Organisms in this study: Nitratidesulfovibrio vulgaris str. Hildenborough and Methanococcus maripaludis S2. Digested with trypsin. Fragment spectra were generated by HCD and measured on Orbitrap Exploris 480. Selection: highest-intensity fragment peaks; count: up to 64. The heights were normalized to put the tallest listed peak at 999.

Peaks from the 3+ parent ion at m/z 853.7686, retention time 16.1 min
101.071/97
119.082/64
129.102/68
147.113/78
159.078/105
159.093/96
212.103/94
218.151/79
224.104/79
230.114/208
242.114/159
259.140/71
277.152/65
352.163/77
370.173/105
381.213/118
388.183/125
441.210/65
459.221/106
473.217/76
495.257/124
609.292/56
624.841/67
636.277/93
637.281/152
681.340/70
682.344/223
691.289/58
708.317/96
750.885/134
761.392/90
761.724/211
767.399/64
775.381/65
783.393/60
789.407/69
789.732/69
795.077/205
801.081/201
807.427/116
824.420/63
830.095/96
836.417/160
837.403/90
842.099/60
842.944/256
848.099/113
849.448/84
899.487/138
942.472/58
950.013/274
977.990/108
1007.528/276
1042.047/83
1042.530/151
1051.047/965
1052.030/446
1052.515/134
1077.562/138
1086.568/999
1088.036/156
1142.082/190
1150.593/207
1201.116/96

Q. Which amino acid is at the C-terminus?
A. The residue is lysine (K).

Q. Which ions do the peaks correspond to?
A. 101.071 Imm-Q | 129.102 y1-H2O | 147.113 y1 | 159.078 b2 | 212.103 int. TQ-H2O | 218.151 y2 | 230.114 int. TQ | 242.114 b3-H2O | 370.173 b4-H2O | 388.183 b4 | 441.210 b5-H2O | 459.221 b5 | 624.841 y11 2+ | 750.885 y13 2+ | 767.399 y21 3+ | 789.407 b15-H2O 2+ | 801.081 y22 3+ | 807.427 y14 2+ | 830.095 y23 3+ | 842.944 y15 2+ | 848.099 parent-NH3 3+ | 849.448 y8 | 899.487 y16 2+ | 950.013 y17 2+ | 1007.528 y18 2+ | 1042.047 y19-H2O 2+ | 1042.530 y19-NH3 2+ | 1051.047 y19 2+ | 1077.562 y20-H2O 2+ | 1086.568 y20 2+ | 1142.082 y21-NH3 2+ | 1150.593 y21 2+ | 1201.116 y22 2+

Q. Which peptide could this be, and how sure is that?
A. ASTQASDTIALHDRKDMTTLNAAK
Chance of being right: 99%